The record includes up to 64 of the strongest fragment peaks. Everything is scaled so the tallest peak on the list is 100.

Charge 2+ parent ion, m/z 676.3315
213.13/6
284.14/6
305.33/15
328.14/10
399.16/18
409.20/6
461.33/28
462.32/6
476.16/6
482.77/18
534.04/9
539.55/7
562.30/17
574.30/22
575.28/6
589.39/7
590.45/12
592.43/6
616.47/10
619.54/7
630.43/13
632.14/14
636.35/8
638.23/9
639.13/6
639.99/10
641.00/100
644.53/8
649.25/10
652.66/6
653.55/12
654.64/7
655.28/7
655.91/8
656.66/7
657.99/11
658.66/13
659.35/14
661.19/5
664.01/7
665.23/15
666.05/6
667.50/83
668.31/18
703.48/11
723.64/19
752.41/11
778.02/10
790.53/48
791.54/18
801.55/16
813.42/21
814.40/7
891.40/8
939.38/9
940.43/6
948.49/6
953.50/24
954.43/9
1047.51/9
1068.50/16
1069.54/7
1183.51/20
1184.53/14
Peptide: APDDYSELGVTGK, leaning, 75%; or APDDYSEIGVTGK, doubtful, 20%
The sequence fits with Ile and with Leu.
Measured neutral mass: 1350.648 Da
Peak annotations, taking the likeliest candidate: b3 at 284.14, y3 at 305.33, b4 at 399.16, y5 at 461.33, y5 isotope at 462.32, b5 at 562.30, y6 at 574.30, y6 isotope at 575.28, y11^2 at 592.43, y12^2 at 641.00, b6 at 649.25, p-H2O^2 at 667.50, y7 at 703.48, y8 at 790.53, y8 isotope at 791.54, b8 at 891.40, b9 at 948.49, y9 at 953.50, y9 isotope at 954.43, b10 at 1047.51, y10 at 1068.50, y10 isotope at 1069.54, y11 at 1183.51, y11 isotope at 1184.53

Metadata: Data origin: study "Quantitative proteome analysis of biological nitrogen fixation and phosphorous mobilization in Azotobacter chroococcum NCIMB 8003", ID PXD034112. Label-free quantitative proteomics of the free-living diazotroph Azotobacter chroococcum grown under nitrogen-fixing (diazotrophic) and/or phosphorus-mobilizing conditions. Cells were sampled at matched growth and consumption rates to compare proteome changes between conditions. The dataset was later reanalysed to test how statistical methods affect functional enrichment. The sample: organism: Azotobacter chroococcum; strain: NCIMB 8003; material: cells. Cleaved with trypsin. The spectra come from Orbitrap Fusion, and fragmentation was by CID. Low-resolution MS/MS; allow 0.5 m/z on fragment masses.